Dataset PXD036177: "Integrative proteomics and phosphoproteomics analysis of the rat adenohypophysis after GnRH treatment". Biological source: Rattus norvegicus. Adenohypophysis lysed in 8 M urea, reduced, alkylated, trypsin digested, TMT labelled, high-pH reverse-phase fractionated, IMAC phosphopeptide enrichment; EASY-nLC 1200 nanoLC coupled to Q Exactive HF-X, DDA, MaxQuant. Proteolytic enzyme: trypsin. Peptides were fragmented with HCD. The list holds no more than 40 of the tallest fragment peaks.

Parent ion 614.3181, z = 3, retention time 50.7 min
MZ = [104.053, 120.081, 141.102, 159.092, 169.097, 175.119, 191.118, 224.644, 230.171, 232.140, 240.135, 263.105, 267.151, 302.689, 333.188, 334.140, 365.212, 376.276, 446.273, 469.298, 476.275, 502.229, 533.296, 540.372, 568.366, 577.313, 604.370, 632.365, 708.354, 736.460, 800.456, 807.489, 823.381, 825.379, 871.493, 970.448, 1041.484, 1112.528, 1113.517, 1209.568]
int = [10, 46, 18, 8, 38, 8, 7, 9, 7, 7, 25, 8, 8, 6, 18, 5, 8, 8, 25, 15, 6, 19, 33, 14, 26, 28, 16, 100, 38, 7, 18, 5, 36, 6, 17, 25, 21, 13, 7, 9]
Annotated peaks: {"y1": 175.12, "y2": 232.14, "y3": 333.19, "y4": 446.27, "y5": 577.31, "y6": 708.35, "y7": 823.38, "y8": 970.45, "y9": 1041.48, "y10": 1112.53, "y11": 1209.57, "b2": 476.28, "b3": 533.30, "b4": 632.37, "b6": 800.46, "b7": 871.49, "b3-CH4SO": 469.30, "b4-CH4SO": 568.37, "b6-CH4SO": 736.46, "b7-CH4SO": 807.49, "a4": 604.37, "internal PA-CO": 141.10, "internal PA": 169.10, "internal PAA": 240.14, "internal FD": 263.11, "internal AFD": 334.14, "internal PAAFD": 502.23, "imm. M": 104.05, "imm. F": 120.08, "intact tag": 230.17}
Best candidate: [+229.1629]-M[+15.9949]VGVPAAFDMMLTGR - 0.99
PTMs: a TMT 6/10/11-plex tag on the N-terminus and oxidation on M1; Theoretical neutral mass: 1839.9248 Da; Intensity explained: 89%; Cleavages seen: 13 of 14; Protein's organism: Rattus norvegicus; Neutral mass: 1839.932 Da